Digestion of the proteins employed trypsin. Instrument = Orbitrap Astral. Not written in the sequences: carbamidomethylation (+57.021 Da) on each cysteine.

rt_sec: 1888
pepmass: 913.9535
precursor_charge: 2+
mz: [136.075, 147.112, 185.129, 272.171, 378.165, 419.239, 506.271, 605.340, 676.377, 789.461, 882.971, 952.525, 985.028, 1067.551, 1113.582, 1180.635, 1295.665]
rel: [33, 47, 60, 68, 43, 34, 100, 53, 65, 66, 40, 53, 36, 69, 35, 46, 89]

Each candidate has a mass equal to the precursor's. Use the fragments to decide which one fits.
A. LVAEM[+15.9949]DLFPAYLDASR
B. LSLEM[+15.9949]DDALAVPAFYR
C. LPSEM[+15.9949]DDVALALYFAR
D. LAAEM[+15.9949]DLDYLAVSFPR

Option: D; peptide: LAAEM[+15.9949]DLDYLAVSFPR.

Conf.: 98%
Fragment ions: 136.075 (imm. Y) | 185.129 (b2) | 272.171 (y2) | 419.239 (y3) | 506.271 (y4) | 605.340 (y5) | 676.377 (y6) | 789.461 (y7) | 952.525 (y8) | 1067.551 (y9) | 1180.635 (y10) | 1295.665 (y11)